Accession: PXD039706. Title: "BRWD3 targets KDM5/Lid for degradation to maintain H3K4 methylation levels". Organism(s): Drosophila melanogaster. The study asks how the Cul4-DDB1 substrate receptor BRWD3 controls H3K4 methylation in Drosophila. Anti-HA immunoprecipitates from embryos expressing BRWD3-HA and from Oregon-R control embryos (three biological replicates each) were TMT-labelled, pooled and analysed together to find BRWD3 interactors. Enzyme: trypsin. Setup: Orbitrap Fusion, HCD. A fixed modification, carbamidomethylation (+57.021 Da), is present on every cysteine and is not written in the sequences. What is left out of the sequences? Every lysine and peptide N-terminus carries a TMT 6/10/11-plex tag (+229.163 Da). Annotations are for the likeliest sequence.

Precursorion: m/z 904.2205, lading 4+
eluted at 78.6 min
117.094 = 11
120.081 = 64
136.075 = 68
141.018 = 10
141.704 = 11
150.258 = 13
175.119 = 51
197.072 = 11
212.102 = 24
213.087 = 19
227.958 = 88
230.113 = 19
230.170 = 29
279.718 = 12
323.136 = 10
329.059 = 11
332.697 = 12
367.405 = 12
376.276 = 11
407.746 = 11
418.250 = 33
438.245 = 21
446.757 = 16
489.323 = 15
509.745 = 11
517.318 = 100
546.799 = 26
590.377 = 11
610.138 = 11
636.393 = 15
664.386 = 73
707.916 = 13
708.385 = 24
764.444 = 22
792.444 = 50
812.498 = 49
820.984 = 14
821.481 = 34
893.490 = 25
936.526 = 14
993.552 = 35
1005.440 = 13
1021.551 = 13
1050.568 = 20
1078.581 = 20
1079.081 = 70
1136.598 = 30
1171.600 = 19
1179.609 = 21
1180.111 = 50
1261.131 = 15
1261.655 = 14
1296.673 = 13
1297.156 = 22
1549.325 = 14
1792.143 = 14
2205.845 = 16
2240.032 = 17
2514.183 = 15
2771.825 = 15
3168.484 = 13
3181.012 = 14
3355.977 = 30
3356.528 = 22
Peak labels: 175.119 y1; 812.498 y8; 707.916 y13++; 821.481 y15++; 936.526 y17++; 993.552 y18++; 1050.568 y19++; 1079.081 y20++; 1136.598 y21++; 1180.111 y22++; 1261.655 y23++; 1297.156 y24++; 418.250 b2; 517.318 b3; 664.386 b4; 792.444 b5; 893.490 b6; 1021.551 b7; 1171.600 y22-NH3++; 489.323 a3; 636.393 a4; 212.102 internal QT-H2O; 230.113 internal QT; 120.081 immonium F; 136.075 immonium Y; 230.170 tag ion
Peptide: STVFQTQAYSDGNNTELNFAN[Deamidated]LRPGTVVAIR, 50%; else STVFQTQAYSDGNN[Deamidated]TELNFANLRPGTVVAIR, 15%; else STVFQTQAYSDGN[Deamidated]NTELNFANLRPGTVVAIR, 5%; else STVFQTQAYSDGNNTELN[Deamidated]FANLRPGTVVAIR, 5%